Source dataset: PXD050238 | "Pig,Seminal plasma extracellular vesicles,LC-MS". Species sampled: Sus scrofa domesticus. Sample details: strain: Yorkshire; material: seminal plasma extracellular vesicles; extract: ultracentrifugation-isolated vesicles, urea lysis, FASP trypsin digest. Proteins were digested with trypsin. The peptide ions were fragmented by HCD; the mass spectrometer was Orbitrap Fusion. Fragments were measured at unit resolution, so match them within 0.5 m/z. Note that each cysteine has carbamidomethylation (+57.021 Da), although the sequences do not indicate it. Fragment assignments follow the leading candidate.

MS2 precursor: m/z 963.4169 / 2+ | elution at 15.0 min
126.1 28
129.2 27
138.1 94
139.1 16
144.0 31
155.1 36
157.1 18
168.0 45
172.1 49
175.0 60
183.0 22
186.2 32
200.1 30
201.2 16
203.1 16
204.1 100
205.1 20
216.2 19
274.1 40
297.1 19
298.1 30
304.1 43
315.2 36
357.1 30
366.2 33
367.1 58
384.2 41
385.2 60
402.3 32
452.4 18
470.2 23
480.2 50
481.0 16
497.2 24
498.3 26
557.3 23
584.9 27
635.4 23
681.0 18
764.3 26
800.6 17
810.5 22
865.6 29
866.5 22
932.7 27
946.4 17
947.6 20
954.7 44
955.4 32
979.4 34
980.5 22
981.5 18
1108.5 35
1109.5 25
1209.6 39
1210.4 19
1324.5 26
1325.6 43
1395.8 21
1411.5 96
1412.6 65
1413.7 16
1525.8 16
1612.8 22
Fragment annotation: 157.1 y1-18 | 172.1 a2 | 175.0 y1 | 183.0 b2-17 | 200.1 b2 | 297.1 b3-18 | 298.1 b3-17 | 304.1 y2 | 315.2 b3 | 384.2 b4-18 | 385.2 b4-17 | 402.3 b4 | 497.2 b5-18 | 498.3 b5-17 | 635.4 y5 | 764.3 y6 | 865.6 y7 | 947.6 b9 | 954.7 precursor-18^2 | 979.4 y8 | 980.5 y8 M+1 | 1108.5 y9 | 1109.5 y9 M+1 | 1209.6 y10 | 1210.4 y10 M+1 | 1324.5 y11 | 1411.5 y12 | 1412.6 y12 M+1
Putative peptide: QADSLSDTENTETTEER
Estimated confidence: 99%
Molecular formula: C74H120N22O38; Calculated mass: 1924.8134 Da; Mass error: +3.0 ppm; Matched intensity: 48%; Cleavages seen: 13 of 16; Source protein: Palmitoyltransferase (ZDHHC3, A0A8D1ENH3); Organism: Sus scrofa; Order taken from the database: Q1-A2, T13-E15